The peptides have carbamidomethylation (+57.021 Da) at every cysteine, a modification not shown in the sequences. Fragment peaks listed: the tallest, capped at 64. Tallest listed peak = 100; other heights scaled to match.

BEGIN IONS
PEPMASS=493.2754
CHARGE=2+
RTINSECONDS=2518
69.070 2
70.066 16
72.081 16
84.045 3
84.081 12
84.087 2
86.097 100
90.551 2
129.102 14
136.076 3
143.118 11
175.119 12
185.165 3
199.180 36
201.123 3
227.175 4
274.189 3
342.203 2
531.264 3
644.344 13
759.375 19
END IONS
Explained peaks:
- y1, 175.119
- y4, 531.264
- y5, 644.344
- y6, 759.375
- b2, 227.175
- b3, 342.203
- a2, 199.180
- Imm-Q-NH3, 84.045
- Imm-L/I, 86.097
ID: LIDLNNQR (very strong)
PTMs: none
Molecular formula: C41H72N14O14
Calculated monoisotopic mass: 984.5352 Da
Matched intensity: 69%
Backbone bonds with an ion: 4 of 7
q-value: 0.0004

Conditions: The material is from Microbacterium sp. LEw-1055. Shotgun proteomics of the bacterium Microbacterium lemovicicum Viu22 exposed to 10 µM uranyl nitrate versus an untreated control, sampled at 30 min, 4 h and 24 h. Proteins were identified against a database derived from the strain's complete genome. Digestion enzyme: trypsin. Analysis was carried out on Q Exactive HF.